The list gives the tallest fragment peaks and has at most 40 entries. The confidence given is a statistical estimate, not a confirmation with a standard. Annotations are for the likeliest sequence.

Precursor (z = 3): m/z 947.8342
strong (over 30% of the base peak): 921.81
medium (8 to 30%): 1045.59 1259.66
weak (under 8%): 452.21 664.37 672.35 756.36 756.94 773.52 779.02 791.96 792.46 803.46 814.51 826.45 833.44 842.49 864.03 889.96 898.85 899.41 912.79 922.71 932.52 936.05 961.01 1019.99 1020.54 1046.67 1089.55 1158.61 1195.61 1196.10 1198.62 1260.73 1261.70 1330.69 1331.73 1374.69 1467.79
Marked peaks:
| m/z | ion |
|---|---|
| 672.35 | y6 |
| 803.46 | y7 |
| 932.52 | y8 |
| 1045.59 | y9 |
| 1158.61 | y10 |
| 1259.66 | y11 |
| 1330.69 | y12 |
| 1467.79 | y13 |
| 912.79 | y16²⁺ |
| 961.01 | y17²⁺ |
| 1089.55 | y20²⁺ |
| 1195.61 | y22²⁺ |
| 452.21 | b1 |
| 664.37 | b3 |
| 921.81 | b6 |
| 1261.70 | b9 |
| 1374.69 | b10 |
| 756.36 | b11²⁺ |
| 842.49 | b13²⁺ |
| 1019.99 | b16²⁺ |
| 922.71 | b6 13C |
| 1046.67 | y9 13C |
| 1260.73 | y11 13C |
| 1331.73 | y12 13C |
Possible identities: {"[+304.2071]-FPDSAVPQDLHATILEMGQLAQR": "firm, 99%"}
Mods: a TMTpro tag on the N-terminus
Precursor error: -0.3 ppm
Matched intensity: 78%
Cleavages seen: 13 of 22
Source protein: Phosphate-specific transport system accessory protein PhoU (KY5_3738, A0A291QB74)
Residues: 108-130
Organism: Streptomyces formicae
Residues whose order the peaks leave open: P2-D3, S4-V6, Q8-D9, G18-R23

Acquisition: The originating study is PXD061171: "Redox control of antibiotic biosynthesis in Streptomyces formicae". Biological source: Streptomyces formicae. Conditions of this sample: material: whole-cell biomass; medium: SFM agar; time: 5 days growth. Digestion of the proteins employed trypsin. How were the spectra acquired? On Orbitrap Eclipse, using CID. MS2 resolution: low (0.5 m/z tolerance).